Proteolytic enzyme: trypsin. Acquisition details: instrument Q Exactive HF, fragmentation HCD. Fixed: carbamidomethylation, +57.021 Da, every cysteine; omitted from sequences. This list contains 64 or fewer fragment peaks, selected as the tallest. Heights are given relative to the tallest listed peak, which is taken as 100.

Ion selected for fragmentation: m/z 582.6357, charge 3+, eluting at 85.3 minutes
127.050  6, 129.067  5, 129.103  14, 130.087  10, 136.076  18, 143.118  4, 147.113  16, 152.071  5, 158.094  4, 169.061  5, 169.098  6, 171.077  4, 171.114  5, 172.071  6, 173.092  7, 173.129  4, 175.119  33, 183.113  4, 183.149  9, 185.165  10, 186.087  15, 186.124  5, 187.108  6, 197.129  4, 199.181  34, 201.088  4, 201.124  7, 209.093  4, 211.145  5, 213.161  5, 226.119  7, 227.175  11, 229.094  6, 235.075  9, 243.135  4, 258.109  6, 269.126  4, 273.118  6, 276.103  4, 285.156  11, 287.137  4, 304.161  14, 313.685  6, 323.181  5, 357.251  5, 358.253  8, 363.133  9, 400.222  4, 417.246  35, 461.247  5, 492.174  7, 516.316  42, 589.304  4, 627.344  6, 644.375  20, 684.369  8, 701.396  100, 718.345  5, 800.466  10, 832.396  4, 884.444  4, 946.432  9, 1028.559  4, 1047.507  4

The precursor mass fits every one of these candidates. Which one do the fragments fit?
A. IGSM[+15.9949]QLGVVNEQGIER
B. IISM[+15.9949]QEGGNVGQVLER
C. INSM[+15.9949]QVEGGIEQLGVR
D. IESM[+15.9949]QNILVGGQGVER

Answer B: IISM[+15.9949]QEGGNVGQVLER.

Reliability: high
Peak identities:
m/z 175.119: y1
m/z 304.161: y2
m/z 417.246: y3
m/z 516.316: y4
m/z 644.375: y5
m/z 701.396: y6
m/z 800.466: y7
m/z 1028.559: y10
m/z 227.175: b2
m/z 461.247: b4
m/z 589.304: b5
m/z 718.345: b6
m/z 832.396: b8
m/z 946.432: b9
m/z 158.094: y1-NH3
m/z 287.137: y2-NH3
m/z 400.222: y3-NH3
m/z 627.344: y5-NH3
m/z 313.685: y5-H2O^2
m/z 684.369: y6-NH3
m/z 199.181: a2
m/z 172.071: internal GN
m/z 173.129: internal IS-CO
m/z 183.113: internal IS-H2O
m/z 185.165: internal VL-CO
m/z 186.087: internal GQ
m/z 201.124: internal IS
m/z 213.161: internal VL
m/z 229.094: internal GGN
m/z 235.075: internal SM[+15.9949]
m/z 243.135: internal LE
m/z 258.109: internal QE
m/z 276.103: internal M[+15.9949]Q
m/z 285.156: internal VGQ
m/z 363.133: internal SM[+15.9949]Q
m/z 492.174: internal SM[+15.9949]QE